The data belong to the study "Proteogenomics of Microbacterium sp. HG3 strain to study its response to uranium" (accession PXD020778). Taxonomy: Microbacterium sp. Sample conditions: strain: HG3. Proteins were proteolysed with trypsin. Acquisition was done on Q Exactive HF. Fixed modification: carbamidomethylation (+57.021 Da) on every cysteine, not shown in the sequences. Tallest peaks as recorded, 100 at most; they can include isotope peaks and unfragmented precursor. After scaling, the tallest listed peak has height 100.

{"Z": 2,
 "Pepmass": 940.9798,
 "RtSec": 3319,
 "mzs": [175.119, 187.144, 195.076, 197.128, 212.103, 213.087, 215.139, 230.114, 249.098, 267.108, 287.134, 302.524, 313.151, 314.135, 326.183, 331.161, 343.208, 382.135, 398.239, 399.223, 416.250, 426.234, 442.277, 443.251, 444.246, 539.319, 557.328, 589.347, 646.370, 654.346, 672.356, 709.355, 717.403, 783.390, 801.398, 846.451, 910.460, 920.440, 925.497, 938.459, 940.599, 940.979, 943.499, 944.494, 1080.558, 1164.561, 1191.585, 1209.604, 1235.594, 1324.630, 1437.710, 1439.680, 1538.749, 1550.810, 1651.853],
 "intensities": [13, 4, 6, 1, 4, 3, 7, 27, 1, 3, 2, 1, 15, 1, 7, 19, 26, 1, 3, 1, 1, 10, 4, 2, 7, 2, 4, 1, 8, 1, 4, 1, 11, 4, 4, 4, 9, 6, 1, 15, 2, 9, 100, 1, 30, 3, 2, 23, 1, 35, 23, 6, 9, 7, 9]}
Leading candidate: TQTLLDEHPEAGFVPAR
Est. probability: 99%
Other possibilities: none found
Calculated monoisotopic mass: 1879.9428 Da; Explained intensity: 97%; Bonds covered: 14 of 16; Order not fixed by the main ion series: T1-Q2, P15-A16
Peaks accounted for: 175.119 [y1], 187.144 [internal TL-CO], 197.128 [internal VP], 212.103 [b2-H2O], 213.087 [b2-NH3], 215.139 [internal TL], 230.114 [b2], 249.098 [internal EH-H2O], 267.108 [internal EH], 313.151 [b3-H2O], 314.135 [b3-NH3], 326.183 [y3-NH3], 331.161 [b3], 343.208 [y3], 382.135 [internal DEH], 416.250 [a4], 426.234 [b4-H2O], 442.277 [y4], 443.251 [internal TLLD], 444.246 [b4], 539.319 [b5-H2O], 557.328 [b5], 589.347 [y5], 646.370 [y6], 654.346 [b6-H2O], 672.356 [b6], 717.403 [y7], 783.390 [b7-H2O], 801.398 [b7], 846.451 [y8], 910.460 [a8], 920.440 [b8-H2O], 925.497 [y9-H2O], 938.459 [b8], 940.979 [parent++], 943.499 [y9], 944.494 [y9 13C], 1080.558 [y10], 1164.561 [b10], 1191.585 [y11-H2O], 1209.604 [y11], 1235.594 [b11], 1324.630 [y12], 1437.710 [y13], 1439.680 [b13], 1538.749 [b14], 1550.810 [y14], 1651.853 [y15]